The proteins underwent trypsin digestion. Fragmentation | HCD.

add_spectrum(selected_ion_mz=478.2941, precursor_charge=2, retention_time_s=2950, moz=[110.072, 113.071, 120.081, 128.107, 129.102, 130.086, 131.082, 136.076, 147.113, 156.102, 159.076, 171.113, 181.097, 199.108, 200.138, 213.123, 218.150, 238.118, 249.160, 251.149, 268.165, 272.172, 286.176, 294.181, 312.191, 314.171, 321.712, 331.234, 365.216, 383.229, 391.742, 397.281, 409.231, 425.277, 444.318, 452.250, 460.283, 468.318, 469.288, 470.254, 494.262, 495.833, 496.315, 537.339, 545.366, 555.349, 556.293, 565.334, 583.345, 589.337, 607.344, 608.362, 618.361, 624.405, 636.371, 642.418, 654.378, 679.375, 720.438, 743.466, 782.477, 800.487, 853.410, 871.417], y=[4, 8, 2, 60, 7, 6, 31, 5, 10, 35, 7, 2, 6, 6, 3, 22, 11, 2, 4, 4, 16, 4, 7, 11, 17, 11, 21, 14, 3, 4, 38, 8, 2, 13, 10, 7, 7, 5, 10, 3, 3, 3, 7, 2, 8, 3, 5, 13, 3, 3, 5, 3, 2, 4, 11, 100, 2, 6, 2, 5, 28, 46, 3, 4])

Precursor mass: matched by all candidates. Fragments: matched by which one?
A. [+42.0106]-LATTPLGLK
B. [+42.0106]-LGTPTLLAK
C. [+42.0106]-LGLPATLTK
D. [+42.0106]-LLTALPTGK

Choose B, [+42.0106]-LGTPTLLAK.

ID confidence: secure
Fragment matches: y1 +K 147.113; y2 +A 218.150; y3 +L 331.234; y4 +L 444.318; y5 +T 545.366; y6 +P 642.418; y6^2 321.712; y7 +T 743.466; y8 +G 800.487; b1 +[+42.0106]-L 156.102; b2 +G 213.123; b3 +T 314.171; y1-H2O 129.102; y1-NH3 130.086; y2-H2O 200.138; y6-H2O 624.405; y8-H2O 782.477; y8-H2O^2 391.742; b5-H2O 494.262; b6-H2O 607.344; a1 128.107; a3 286.176; p-H2O^2 469.288; internal-GT-CO 131.082; internal-GT 159.076; internal-TP-CO 171.113; internal-TP-H2O 181.097; internal-TP 199.108; internal-PTL-H2O 294.181; internal-PTL 312.191; internal-PTLL 425.277; internal-PTLLA 496.315